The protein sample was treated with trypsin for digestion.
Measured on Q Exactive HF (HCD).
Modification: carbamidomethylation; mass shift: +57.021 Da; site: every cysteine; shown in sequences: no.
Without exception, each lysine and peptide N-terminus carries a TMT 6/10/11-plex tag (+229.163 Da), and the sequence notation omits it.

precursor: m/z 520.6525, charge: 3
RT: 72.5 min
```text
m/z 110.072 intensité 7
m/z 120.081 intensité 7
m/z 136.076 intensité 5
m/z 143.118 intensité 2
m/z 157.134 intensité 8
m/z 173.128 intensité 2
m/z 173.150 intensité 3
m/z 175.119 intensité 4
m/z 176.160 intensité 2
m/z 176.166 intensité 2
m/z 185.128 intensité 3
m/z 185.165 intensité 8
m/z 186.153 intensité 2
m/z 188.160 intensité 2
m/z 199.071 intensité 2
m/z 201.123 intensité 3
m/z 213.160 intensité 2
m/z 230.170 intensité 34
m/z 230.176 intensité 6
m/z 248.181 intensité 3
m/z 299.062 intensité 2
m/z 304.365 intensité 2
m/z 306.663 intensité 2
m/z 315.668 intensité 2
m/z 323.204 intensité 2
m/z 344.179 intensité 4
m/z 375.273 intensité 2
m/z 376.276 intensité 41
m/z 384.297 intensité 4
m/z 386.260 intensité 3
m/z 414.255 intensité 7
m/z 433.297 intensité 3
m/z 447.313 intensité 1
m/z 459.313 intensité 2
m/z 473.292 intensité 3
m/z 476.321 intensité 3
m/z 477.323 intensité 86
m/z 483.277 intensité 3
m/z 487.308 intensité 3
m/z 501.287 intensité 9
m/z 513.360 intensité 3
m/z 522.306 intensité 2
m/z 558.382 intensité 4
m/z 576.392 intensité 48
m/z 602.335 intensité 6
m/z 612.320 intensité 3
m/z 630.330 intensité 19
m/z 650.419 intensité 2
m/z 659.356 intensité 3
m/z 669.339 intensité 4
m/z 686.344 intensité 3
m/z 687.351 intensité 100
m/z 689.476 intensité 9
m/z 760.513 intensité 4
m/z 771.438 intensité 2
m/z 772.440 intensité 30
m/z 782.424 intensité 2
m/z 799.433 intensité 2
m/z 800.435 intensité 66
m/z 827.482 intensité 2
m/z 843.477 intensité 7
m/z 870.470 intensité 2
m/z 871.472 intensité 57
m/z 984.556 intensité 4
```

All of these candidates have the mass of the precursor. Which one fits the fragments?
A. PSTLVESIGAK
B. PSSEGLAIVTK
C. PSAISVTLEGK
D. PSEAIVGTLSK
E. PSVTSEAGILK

Answer: B (PSSEGLAIVTK). b and y ions matched in the spectrum: 3 for A, 12 for B, 3 for C, 4 for D and 2 for E.

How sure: 99%
Peak assignments:
int LA-CO	157.13
int VT-CO	173.13
int LA	185.13
int IV-CO	185.17
int VT	201.12
int IV	213.16
whole tag	230.17
y1+	376.28
a2+	386.26
b2+	414.26
y2-H2O+	459.31
a3+	473.29
y2+	477.32
b3-H2O+	483.28
b3+	501.29
y3-H2O+	558.38
y3+	576.39
a4+	602.34
b4-H2O+	612.32
b4+	630.33
a5+	659.36
b5-H2O+	669.34
b5+	687.35
y4+	689.48
y5+	760.51
a6+	772.44
b6-H2O+	782.42
b6+	800.44
a7+	843.48
b7+	871.47
b8+	984.56